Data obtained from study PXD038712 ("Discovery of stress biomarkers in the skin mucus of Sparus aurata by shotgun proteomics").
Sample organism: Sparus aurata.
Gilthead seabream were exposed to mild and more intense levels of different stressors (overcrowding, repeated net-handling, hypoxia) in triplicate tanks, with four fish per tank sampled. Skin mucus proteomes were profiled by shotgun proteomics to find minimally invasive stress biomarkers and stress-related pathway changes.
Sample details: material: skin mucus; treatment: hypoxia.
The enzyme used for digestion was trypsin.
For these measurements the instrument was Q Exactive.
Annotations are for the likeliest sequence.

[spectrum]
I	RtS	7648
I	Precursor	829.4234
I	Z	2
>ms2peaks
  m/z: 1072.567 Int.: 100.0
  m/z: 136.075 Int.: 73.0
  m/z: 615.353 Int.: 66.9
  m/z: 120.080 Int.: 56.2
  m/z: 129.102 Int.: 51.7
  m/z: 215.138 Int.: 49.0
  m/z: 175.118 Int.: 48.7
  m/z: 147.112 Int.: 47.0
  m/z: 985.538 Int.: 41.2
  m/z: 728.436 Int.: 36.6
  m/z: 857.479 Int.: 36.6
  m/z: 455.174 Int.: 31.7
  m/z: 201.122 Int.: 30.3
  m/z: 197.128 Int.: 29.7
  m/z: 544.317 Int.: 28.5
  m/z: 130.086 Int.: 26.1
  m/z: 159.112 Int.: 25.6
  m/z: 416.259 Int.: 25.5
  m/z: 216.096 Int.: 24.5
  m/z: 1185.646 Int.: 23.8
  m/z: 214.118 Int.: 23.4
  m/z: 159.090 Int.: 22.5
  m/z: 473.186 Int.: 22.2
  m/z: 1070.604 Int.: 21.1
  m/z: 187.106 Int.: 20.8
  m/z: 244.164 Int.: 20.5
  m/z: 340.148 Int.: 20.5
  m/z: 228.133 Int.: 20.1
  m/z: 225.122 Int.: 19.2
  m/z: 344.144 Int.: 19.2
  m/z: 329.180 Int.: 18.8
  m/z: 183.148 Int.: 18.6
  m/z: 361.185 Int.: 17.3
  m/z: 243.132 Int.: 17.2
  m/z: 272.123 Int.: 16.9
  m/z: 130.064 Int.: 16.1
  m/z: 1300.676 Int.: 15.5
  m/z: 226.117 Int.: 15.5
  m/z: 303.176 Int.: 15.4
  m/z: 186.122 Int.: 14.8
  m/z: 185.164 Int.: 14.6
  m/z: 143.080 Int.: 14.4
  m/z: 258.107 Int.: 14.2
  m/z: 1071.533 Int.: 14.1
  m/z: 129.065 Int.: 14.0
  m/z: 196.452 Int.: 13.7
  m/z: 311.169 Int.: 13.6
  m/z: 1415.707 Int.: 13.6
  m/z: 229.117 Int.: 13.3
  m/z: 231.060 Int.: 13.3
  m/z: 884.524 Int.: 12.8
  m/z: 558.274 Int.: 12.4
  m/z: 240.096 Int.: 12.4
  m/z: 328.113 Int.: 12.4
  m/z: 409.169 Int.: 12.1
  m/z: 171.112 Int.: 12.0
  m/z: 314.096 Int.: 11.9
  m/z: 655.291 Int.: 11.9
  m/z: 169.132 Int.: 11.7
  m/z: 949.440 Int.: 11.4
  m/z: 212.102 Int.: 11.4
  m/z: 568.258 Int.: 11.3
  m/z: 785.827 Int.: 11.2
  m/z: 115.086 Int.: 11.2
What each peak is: 175.12 y1; 201.12 internal LS; 215.14 a2; 216.10 internal SQ; 225.12 b2-H2O; 229.12 internal LD; 231.06 internal DD; 240.10 internal QE-H2O; 243.13 b2; 258.11 internal QE; 303.18 y2; 311.17 internal LSQ-H2O; 329.18 internal LSQ; 340.15 b3-H2O; 344.14 internal LDD; 416.26 y3; 455.17 b4-H2O; 473.19 b4; 544.32 y4; 568.26 b5-H2O; 615.35 y5; 655.29 b6-H2O; 728.44 y6; 857.48 y7; 985.54 y8; 1072.57 y9; 1185.65 y10; 1300.68 y11; 1415.71 y12
Putative peptide: ELDDLSQEIAQLQR
Probability correct: 0.95
PTMs: none; Formula: C69H116N20O27; Calculated monoisotopic mass: 1656.8319 Da; Error: +0.2 ppm; Share of listed intensity explained: 52%; Bond coverage: 12 of 13; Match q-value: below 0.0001; Precursor neutral mass: 1656.832 Da; Order taken from the database: E1-L2